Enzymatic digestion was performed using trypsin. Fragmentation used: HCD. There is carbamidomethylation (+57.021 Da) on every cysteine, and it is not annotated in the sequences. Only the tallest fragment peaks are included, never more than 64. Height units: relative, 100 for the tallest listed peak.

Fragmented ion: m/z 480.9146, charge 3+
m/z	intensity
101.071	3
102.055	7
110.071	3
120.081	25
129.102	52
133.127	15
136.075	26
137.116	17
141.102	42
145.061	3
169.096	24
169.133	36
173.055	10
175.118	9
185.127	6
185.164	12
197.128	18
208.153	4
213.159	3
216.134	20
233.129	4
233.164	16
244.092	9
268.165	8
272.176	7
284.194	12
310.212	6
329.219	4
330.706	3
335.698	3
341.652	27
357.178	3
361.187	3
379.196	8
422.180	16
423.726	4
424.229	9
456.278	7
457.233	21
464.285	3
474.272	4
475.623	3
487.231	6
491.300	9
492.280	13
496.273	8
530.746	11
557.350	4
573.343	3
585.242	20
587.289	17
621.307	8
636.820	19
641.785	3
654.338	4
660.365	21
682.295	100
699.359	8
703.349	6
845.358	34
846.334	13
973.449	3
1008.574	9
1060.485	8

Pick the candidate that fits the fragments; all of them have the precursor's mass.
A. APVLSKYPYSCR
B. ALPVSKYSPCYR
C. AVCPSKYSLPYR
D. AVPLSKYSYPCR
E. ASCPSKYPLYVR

APVLSKYPYSCR, labeled A. b and y ions matched to peaks: 14 for A, 9 for B, 1 for C, 10 for D and 1 for E.

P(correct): 0.99
Explained peaks: Imm-Y 136.08; a2 141.10; b2 169.10; PV-CO internal 169.13; y1 175.12; VL-CO internal 185.16; PV internal 197.13; VL internal 213.16; SK internal 216.13; b3 268.17; PVL internal 310.21; LSK internal 329.22; y5++ 341.65; SKY-H2O internal 361.19; SKY internal 379.20; y3 422.18; y11+++ 457.23; y7++ 487.23; LSKY internal 492.28; y8++ 530.75; y4 585.24; y9++ 587.29; y10++ 636.82; y5 682.30; y6 845.36; y7 973.45; y8 1060.49